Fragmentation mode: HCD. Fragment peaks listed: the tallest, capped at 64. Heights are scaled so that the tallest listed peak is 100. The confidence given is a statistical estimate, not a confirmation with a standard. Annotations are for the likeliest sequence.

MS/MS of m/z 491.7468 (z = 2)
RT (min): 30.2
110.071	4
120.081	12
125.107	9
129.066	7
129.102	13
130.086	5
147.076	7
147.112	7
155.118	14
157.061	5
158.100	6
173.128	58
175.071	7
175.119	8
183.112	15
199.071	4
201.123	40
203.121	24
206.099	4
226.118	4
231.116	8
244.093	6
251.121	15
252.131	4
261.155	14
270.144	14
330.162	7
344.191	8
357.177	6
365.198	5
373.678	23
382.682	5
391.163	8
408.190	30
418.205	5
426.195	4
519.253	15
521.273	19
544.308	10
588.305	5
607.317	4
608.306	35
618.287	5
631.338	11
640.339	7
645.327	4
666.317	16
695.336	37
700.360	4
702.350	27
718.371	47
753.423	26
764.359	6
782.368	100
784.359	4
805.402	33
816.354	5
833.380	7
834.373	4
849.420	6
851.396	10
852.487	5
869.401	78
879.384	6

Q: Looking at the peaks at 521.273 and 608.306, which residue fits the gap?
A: The spacing comes out at 87.033. That corresponds to serine (S), residue mass 87.032.

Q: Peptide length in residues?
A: Residues: 9.

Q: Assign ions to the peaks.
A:
m/z 147.112: y1 +K
m/z 261.155: y2 +N
m/z 408.190: y3 +M(ox)
m/z 521.273: y4 +I
m/z 608.306: y5 +S
m/z 695.336: y6 +S
m/z 782.368: y7 +S
m/z 869.401: y8 +S
m/z 201.123: b2 +LS
m/z 129.102: y1-H2O
m/z 130.086: y1-NH3
m/z 344.191: y3-CH4SO
m/z 391.163: y3-NH3
m/z 544.308: y5-CH4SO
m/z 631.338: y6-CH4SO
m/z 718.371: y7-CH4SO
m/z 764.359: y7-H2O
m/z 382.682: y7-H2O^2
m/z 805.402: y8-CH4SO
m/z 851.396: y8-H2O
m/z 426.195: y8-H2O^2
m/z 183.112: b2-H2O
m/z 270.144: b3-H2O
m/z 357.177: b4-H2O
m/z 173.128: a2
m/z 147.076: internal SS-CO
m/z 157.061: internal SS-H2O
m/z 175.071: internal SS

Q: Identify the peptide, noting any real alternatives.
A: LSSSSIM(ox)NK
Assignment confidence: 99%
Other contenders: none

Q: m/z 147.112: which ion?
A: m/z 147.112, ion y1, the last residue (K), charge 1+.

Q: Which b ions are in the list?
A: b2.